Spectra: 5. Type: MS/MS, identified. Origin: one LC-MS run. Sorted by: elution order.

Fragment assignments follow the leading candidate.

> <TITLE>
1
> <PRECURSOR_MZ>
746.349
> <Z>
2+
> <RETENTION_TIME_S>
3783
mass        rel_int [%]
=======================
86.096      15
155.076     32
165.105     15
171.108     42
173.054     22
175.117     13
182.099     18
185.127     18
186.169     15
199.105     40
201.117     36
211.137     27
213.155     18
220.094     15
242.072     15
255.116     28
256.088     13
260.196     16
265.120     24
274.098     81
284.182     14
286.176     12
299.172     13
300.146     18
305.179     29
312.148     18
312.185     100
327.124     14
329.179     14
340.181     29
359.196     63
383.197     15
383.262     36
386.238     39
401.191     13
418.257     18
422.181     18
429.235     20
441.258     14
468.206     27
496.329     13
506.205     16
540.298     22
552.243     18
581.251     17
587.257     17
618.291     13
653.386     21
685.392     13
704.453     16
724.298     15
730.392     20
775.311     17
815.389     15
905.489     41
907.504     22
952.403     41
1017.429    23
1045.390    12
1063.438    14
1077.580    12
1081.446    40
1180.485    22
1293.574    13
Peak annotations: 86.096 [L/I immonium], 175.117 [y1], 199.105 [b2], 540.298 [b5], 552.243 [y4], 653.386 [b6], 724.298 [y6], 952.403 [y8], 1063.438 [y9-18], 1081.446 [y9], 1293.574 [y11]
Assignment: TPLVELDGDEM[Oxidation]TR, 0.99
Modified residues: oxidation on M11 | Chemical formula: C61H102N16O25S | Monoisotopic mass: 1490.6923 Da | Order not shown by the fragments: T1-P2, L3-V4, G8-D9, E10-T12

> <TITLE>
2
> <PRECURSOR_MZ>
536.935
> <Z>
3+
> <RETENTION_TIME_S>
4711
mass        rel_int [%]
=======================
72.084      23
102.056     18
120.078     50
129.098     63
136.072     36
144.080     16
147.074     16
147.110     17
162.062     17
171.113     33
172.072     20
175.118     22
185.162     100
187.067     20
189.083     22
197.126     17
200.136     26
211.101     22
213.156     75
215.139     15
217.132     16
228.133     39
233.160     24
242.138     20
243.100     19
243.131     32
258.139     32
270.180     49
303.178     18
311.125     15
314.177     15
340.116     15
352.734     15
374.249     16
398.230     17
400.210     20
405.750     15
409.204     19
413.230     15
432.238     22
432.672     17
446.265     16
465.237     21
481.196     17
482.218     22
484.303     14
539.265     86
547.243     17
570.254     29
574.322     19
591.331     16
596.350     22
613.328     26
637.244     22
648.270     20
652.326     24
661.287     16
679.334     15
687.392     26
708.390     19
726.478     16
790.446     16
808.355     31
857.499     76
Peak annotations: 102.056 [E immonium], 120.078 [F immonium], 171.113 [b2], 175.118 [y1], 270.180 [b3], 303.178 [y2], 547.243 [y4], 570.254 [y9(2+)], 661.287 [y5], 808.355 [y6]
Assignment: AVVTVPAYFNDEQR, 0.90
Modified residues: none | Chemical formula: C72H109N19O23 | Monoisotopic mass: 1607.7944 Da | Source protein: Chaperone protein DnaK (dnaK, A0A396ZD26) | Order not shown by the fragments: A1-V2, T4-V5, P6-Y8, D11-E12

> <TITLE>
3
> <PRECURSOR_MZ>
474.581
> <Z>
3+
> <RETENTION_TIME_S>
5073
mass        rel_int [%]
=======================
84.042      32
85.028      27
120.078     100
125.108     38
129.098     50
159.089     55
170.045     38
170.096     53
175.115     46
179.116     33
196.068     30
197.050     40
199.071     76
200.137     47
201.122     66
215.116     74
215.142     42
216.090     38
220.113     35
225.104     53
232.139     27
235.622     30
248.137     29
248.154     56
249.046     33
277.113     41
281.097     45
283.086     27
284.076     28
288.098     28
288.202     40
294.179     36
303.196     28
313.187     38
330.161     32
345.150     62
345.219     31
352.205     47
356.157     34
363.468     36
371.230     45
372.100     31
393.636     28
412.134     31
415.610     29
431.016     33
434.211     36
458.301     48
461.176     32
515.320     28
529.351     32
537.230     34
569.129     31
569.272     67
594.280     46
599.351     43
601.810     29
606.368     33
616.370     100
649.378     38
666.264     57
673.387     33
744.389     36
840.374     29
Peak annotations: 84.042 [E-18 immonium], 120.078 [F immonium], 175.115 [y1], 215.116 [y2-17], 232.139 [y2], 345.150 [b3-18], 345.219 [y3], 434.211 [b4], 458.301 [y4], 529.351 [y5], 599.351 [y6-17], 616.370 [y6]
Assignment: FSQAGSEVSALLGR, 0.90
Modified residues: none | Chemical formula: C61H100N18O21 | Monoisotopic mass: 1420.7310 Da | Order not shown by the fragments: F1-A4, G5-V8

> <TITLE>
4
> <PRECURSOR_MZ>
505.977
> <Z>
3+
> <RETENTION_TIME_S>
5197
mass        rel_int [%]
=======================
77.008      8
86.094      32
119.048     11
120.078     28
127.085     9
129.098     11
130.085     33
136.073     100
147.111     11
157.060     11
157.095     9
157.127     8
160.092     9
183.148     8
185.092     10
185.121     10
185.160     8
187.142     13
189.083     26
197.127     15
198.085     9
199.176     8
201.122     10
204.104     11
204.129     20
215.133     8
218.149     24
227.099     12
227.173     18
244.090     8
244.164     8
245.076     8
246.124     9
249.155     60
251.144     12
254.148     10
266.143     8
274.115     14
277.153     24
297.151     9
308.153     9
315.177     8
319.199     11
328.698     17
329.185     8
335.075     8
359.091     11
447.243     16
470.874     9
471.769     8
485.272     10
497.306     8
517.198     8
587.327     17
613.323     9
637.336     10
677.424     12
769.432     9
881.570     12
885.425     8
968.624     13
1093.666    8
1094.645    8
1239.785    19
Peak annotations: 86.094 [L/I immonium], 130.085 [y1-17], 136.073 [Y immonium], 147.111 [y1], 201.122 [y2-17], 218.149 [y2], 277.153 [b2], 968.624 [y9], 1239.785 [y12]
Assignment: YLLGTSLARPLIAK, 0.90
Modified residues: none | Chemical formula: C71H122N18O18 | Monoisotopic mass: 1514.9184 Da | Order not shown by the fragments: Y1-L2, L3-T5, S6-I12

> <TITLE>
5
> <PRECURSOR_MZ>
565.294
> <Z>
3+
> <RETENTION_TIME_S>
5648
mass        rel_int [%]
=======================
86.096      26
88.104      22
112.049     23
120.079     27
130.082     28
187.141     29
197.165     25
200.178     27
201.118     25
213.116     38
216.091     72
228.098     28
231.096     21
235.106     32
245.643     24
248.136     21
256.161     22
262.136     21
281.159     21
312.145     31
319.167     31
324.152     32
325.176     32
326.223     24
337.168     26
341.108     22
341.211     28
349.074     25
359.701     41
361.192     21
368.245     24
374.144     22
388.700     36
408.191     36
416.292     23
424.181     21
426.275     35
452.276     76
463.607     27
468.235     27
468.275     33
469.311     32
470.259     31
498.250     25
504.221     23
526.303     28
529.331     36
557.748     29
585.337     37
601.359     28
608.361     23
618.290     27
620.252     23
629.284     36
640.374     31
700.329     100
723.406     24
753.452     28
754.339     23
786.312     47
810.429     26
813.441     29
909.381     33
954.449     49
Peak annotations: 86.096 [L/I immonium], 120.079 [F immonium], 262.136 [y2], 341.211 [b3], 470.259 [b4], 629.284 [y5], 700.329 [y6], 810.429 [b8]
Assignment: IINEPTAAALAYGFDK, 0.90
Modified residues: none | Chemical formula: C78H120N18O24 | Monoisotopic mass: 1692.8723 Da | Order not shown by the fragments: I1-N3, P5-A8, A9-L10, Y12-F14, D15-K16

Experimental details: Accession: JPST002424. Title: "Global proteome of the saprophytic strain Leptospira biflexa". The study catalogues the global proteome of the saprophytic spirochete Leptospira biflexa serovar Patoc strain Patoc 1 (Paris). It compares the proteome with that of pathogenic Leptospira interrogans by orthology analysis. The runs are gel sections of SDS-PAGE lanes of L. biflexa protein samples. Experimental condition: organism: Leptospira biflexa; strain: serovar Patoc strain Patoc 1 (Paris); fraction: gel section 5. Digestion of the proteins employed trypsin. These spectra were measured on Q Exactive.